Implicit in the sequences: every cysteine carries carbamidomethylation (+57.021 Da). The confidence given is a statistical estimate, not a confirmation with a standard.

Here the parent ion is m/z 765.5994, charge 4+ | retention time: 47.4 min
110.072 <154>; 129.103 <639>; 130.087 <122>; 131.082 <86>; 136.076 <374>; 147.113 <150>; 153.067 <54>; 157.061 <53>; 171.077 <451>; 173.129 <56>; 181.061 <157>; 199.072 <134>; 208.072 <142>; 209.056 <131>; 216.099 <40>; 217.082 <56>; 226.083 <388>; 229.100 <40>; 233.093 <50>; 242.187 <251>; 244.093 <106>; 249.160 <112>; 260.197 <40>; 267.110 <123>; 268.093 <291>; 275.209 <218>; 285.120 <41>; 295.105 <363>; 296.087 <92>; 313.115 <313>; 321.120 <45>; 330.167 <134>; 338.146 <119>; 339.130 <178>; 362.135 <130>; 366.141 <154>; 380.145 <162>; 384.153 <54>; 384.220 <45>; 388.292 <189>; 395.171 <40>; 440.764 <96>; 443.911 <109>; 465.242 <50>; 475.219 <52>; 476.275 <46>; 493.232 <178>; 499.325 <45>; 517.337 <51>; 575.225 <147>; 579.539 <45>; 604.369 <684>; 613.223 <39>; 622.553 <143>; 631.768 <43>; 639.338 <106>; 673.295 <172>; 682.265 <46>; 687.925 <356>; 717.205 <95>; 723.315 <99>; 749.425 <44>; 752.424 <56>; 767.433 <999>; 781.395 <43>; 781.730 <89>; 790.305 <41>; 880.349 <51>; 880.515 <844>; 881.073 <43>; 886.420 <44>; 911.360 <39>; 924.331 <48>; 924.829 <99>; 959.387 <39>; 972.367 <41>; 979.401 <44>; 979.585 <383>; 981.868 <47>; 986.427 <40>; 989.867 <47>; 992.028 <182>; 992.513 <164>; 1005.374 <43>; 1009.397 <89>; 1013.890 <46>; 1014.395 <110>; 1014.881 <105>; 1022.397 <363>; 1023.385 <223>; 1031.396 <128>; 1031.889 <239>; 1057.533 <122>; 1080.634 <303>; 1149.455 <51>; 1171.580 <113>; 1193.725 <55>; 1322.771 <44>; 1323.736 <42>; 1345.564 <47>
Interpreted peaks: 147.113: y1; 275.209: y2; 388.292: y3; 517.337: y4; 604.369: y5; 767.433: y6; 384.220: y6++; 880.515: y7; 440.764: y7++; 979.585: y8; 1080.634: y9; 1193.725: y10; 1322.771: y11; 992.028: y16++; 1057.533: y17++; 1171.580: y19++; 781.395: y19+++; 129.103: y1-H2O; 130.087: y1-NH3; 499.325: y4-H2O; 749.425: y6-H2O; 268.093: b2-H2O; 981.868: b16-NH3++; 199.072: internal-SE-H2O; 217.082: internal-SE; 229.100: internal-PM; 242.187: internal-LK; 267.110: internal-EH; 330.167: internal-SEL; 362.135: internal-YSE-H2O; 380.145: internal-YSE; 395.171: internal-HQE; 493.232: internal-LYSE; 110.072: immonium H; 136.076: immonium Y; 781.730: y19+++ M+1
Best hit: [Acetyl]-ENSANCPMMHQEHEELTVLYSELKK
Confidence: 90%
Modifications: acetylation on the N-terminus | Elemental formula: C129H203N35O45S3 | Calculated monoisotopic mass: 3058.3834 Da | Cleavages seen: 14 of 24 | Organism: Homo sapiens | Precursor neutral mass: 3058.368 Da | Order not fixed by the main ion series: E1-C6, P7-M8, H10-E14

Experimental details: Sample: Homo sapiens. enzyme=trypsin. Fragmentation was carried out by HCD.